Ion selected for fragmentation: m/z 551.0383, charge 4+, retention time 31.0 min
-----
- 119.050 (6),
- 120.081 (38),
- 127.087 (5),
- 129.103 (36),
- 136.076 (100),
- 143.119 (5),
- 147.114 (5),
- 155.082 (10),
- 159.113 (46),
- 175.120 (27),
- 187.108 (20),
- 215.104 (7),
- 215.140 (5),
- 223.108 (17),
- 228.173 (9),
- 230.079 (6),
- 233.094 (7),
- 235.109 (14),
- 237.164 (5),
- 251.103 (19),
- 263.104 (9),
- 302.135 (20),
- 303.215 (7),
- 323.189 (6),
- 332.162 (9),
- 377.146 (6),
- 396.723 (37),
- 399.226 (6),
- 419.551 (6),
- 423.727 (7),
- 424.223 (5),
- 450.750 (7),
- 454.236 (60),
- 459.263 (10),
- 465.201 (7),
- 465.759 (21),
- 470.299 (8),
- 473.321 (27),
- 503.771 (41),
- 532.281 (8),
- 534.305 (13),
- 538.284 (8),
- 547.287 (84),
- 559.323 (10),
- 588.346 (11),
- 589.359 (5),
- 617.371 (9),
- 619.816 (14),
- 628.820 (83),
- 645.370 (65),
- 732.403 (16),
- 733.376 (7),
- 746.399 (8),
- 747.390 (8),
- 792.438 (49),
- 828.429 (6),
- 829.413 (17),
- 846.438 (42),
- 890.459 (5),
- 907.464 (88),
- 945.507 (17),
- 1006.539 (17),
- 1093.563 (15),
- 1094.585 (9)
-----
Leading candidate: VKEIFDNVYSVDFGDGLKR, very strong
Precursor mass error: +3.5 ppm
Bonds covered: 14 of 18
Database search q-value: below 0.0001
Organism: Methanococcus maripaludis
Residues the ladder does not order: V1-K2, E3-I4, D6-N7, G16-L17
Ion assignments:
-----
- 119.050 (6) ?,
- 120.081 (38) Imm-F,
- 127.087 (5) ?,
- 129.103 (36) ?,
- 136.076 (100) Imm-Y,
- 143.119 (5) ?,
- 147.114 (5) ?,
- 155.082 (10) ?,
- 159.113 (46) SV-CO internal,
- 175.120 (27) y1,
- 187.108 (20) SV internal,
- 215.104 (7) VD internal,
- 215.140 (5) ?,
- 223.108 (17) YS-CO internal,
- 228.173 (9) b2,
- 230.079 (6) DN internal,
- 233.094 (7) YS-H2O internal,
- 235.109 (14) FD-CO internal,
- 237.164 (5) y4^2,
- 251.103 (19) YS internal,
- 263.104 (9) FD internal,
- 302.135 (20) SVD internal,
- 303.215 (7) y2,
- 323.189 (6) y6^2,
- 332.162 (9) ?,
- 377.146 (6) FDN internal,
- 396.723 (37) y7^2,
- 399.226 (6) ?,
- 419.551 (6) y11^3,
- 423.727 (7) b7^2,
- 424.223 (5) ?,
- 450.750 (7) ?,
- 454.236 (60) y8^2,
- 459.263 (10) ?,
- 465.201 (7) YSVD internal,
- 465.759 (21) ?,
- 470.299 (8) b4,
- 473.321 (27) y4,
- 503.771 (41) y9^2,
- 532.281 (8) ?,
- 534.305 (13) ?,
- 538.284 (8) y10-H2O^2,
- 547.287 (84) y10^2,
- 559.323 (10) ?,
- 588.346 (11) y5,
- 589.359 (5) ?,
- 617.371 (9) b5,
- 619.816 (14) y11-H2O^2,
- 628.820 (83) y11^2,
- 645.370 (65) y6,
- 732.403 (16) ?,
- 733.376 (7) ?,
- 746.399 (8) ?,
- 747.390 (8) ?,
- 792.438 (49) y7,
- 828.429 (6) b7-H2O,
- 829.413 (17) b7-NH3,
- 846.438 (42) b7,
- 890.459 (5) ?,
- 907.464 (88) y8,
- 945.507 (17) b8,
- 1006.539 (17) y9,
- 1093.563 (15) y10,
- 1094.585 (9) ?
-----

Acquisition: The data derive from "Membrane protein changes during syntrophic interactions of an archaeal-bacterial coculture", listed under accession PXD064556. The study's record names Nitratidesulfovibrio vulgaris str. Hildenborough and Methanococcus maripaludis S2. Recorded for this sample: treatment: monoculture; material: whole cells; medium: CCMA medium, anaerobic, 37 °C; time: stationary phase. The sample was digested using trypsin. Acquisition details: instrument Orbitrap Exploris 480, fragmentation HCD.